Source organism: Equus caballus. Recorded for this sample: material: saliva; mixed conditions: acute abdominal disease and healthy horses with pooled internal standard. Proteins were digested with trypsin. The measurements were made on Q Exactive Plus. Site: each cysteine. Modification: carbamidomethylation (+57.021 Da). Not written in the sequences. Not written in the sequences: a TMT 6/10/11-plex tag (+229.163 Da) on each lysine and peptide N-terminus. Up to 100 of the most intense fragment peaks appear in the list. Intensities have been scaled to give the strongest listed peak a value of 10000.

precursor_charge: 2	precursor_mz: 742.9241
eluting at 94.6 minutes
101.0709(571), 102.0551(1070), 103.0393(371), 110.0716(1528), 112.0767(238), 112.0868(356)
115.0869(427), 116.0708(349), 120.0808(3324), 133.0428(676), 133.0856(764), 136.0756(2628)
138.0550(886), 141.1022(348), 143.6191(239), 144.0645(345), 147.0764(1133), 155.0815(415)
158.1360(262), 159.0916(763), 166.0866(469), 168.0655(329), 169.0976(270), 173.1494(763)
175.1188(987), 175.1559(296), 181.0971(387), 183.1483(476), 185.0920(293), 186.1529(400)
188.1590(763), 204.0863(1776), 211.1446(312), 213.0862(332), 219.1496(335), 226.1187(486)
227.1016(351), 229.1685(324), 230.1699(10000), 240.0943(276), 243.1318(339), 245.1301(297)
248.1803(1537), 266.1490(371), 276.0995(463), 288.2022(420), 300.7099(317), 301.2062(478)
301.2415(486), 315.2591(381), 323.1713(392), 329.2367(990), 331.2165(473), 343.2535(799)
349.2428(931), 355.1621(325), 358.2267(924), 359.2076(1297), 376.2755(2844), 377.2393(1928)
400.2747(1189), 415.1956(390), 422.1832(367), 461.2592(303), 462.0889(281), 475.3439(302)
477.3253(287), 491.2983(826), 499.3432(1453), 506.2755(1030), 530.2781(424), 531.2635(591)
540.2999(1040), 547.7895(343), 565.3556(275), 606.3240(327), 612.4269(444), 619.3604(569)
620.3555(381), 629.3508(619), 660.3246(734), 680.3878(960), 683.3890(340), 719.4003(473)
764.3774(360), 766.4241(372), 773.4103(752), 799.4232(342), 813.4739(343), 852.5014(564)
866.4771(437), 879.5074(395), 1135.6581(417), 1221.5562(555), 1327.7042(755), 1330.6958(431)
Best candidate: EFIFIDDK
Reliability: 90%
Chemical formula: C65[13C]8H111N11[15N]2O19
Share of listed intensity explained: 33%
Bonds covered: 7 of 7
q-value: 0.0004
Measured neutral mass: 1483.834 Da
Stretches of unproven order: none
Fragment assignments: 376.2755 y1, 491.2983 y2, 606.3240 y3, 719.4003 y4, 866.4771 y5, 359.2076 b1, 506.2755 b2, 619.3604 b3, 766.4241 b4, 879.5074 b5, 331.2165 a1, 102.0551 imm(E), 120.0808 imm(F), 230.1699 cleaved tag